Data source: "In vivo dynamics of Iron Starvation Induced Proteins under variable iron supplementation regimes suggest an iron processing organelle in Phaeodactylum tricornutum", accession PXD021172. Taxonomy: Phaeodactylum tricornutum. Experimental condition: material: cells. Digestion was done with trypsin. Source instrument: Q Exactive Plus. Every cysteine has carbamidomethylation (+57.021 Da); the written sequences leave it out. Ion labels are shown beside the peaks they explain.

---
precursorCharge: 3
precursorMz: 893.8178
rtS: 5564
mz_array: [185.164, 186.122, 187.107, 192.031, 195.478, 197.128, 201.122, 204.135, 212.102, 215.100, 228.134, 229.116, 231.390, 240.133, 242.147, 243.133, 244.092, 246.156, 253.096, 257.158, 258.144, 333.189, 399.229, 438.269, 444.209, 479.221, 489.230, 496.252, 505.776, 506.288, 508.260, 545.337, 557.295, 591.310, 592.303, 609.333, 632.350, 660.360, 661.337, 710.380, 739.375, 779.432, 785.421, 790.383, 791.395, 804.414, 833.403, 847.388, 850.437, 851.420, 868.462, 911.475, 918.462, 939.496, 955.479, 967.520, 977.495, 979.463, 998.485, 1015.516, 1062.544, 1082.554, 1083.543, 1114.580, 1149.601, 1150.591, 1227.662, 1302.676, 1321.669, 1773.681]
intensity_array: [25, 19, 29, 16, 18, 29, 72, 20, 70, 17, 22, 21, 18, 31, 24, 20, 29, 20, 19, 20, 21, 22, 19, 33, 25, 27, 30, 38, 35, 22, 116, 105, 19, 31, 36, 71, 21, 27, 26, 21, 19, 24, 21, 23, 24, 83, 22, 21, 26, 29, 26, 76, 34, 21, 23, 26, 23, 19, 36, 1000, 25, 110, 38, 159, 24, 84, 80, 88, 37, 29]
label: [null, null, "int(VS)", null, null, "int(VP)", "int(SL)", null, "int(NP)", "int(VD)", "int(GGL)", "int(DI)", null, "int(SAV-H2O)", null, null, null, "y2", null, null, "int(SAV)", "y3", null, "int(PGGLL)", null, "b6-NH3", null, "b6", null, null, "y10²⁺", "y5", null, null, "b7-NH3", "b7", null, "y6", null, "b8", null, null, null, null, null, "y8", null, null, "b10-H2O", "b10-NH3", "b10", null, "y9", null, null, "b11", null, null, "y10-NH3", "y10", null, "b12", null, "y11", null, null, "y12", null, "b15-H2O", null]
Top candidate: GNPGGLLTSAVDVASLLVPNGSDIVSAR [99%]
Elemental formula: C115H195N33O40 | Monoisotopic mass: 2678.4239 Da | Error: +2.9 ppm | Bond coverage: 15 of 27 | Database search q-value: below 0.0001 | Protein's organism: Phaeodactylum tricornutum | Order taken from the database: G1-L6, S9-A10, V13-L16, G21-S22, I24-V25, A27-R28